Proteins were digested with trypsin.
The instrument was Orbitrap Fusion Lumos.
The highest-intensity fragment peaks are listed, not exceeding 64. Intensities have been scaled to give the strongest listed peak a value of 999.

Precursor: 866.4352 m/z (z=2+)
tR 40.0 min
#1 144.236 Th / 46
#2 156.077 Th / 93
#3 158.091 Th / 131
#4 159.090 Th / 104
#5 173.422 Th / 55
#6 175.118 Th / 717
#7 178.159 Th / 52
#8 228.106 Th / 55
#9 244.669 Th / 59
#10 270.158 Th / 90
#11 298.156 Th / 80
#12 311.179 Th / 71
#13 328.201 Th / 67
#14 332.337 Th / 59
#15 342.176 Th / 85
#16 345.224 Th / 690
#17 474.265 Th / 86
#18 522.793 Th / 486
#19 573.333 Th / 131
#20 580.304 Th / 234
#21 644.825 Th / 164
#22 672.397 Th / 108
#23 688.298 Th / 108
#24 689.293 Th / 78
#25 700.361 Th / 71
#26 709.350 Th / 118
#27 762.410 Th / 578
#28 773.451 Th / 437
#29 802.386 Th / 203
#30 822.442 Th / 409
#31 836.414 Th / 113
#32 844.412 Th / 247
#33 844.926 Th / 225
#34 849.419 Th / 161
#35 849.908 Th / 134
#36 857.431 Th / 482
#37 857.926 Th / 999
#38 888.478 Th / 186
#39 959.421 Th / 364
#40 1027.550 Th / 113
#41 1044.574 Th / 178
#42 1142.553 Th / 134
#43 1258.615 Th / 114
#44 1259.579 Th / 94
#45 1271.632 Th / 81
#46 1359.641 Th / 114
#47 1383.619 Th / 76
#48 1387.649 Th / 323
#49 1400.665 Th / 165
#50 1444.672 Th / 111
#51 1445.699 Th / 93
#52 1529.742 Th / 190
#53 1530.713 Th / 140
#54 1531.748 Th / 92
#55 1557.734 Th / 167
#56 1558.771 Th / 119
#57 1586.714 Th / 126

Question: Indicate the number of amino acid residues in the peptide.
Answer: Residue count: 14.

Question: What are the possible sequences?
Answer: KWEEDRDTVVEGLR
ID confidence: 99%

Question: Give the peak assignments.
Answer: 175.118 [y1] | 345.224 [y3] | 474.265 [y4] | 573.333 [y5] | 672.397 [y6] | 773.451 [y7] | 888.478 [y8] | 1044.574 [y9] | 522.793 [y9++] | 580.304 [y10++] | 644.825 [y11++] | 709.350 [y12++] | 802.386 [y13++] | 688.298 [b5] | 959.421 [b7] | 1258.615 [b10] | 1387.649 [b11] | 1444.672 [b12] | 1557.734 [b13] | 158.091 [y1-NH3] | 328.201 [y3-NH3] | 1027.550 [y9-NH3] | 1271.632 [y11-NH3] | 1400.665 [y12-NH3] | 298.156 [b2-NH3] | 857.431 [prec-H2O++] | 857.926 [prec-NH3++] | 159.090 [imm W]